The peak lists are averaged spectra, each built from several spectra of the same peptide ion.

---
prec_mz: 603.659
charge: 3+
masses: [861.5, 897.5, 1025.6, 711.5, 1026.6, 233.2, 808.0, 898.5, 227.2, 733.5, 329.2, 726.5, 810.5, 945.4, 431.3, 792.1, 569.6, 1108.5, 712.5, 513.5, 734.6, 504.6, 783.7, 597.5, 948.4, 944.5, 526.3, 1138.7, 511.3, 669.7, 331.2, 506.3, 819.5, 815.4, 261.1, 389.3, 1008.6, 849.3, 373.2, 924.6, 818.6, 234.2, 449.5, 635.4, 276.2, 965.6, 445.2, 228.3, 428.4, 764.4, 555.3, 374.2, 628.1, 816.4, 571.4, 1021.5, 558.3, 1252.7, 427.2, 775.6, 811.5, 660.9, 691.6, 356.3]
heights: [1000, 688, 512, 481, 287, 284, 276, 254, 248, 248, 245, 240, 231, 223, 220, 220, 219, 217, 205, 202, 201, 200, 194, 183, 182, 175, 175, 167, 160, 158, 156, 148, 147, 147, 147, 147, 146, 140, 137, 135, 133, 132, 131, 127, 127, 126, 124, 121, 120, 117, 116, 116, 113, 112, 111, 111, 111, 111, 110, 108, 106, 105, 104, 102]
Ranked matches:
* LLNSENLQSVNAHLTR (high, 99%)
Mods: none | Molecular formula: C76H129N25O26 | Monoisotopic mass: 1807.9541 Da | Bonds covered: 12 of 15 | Residues the ladder does not order: N3-S4, T15-R16
Fragment matches: y2 276.2, y3 389.3, y4 526.3, y5 597.5, y6 711.5, y6++ 356.3, y7 810.5, y8 897.5, y8++ 449.5, y9 1025.6, y9++ 513.5, y10 1138.7, y11 1252.7, y12++ 691.6, y14++ 792.1, b2 227.2, b4 428.4, y9-NH3 1008.6, y6 13C 712.5, y7 13C 811.5, y8 13C 898.5, y9 13C 1026.6

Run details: In terms of species, the sample is from Escherichia coli. How were the ions fragmented? By HCD. Fragment masses are of low resolution, good to about 0.5 m/z.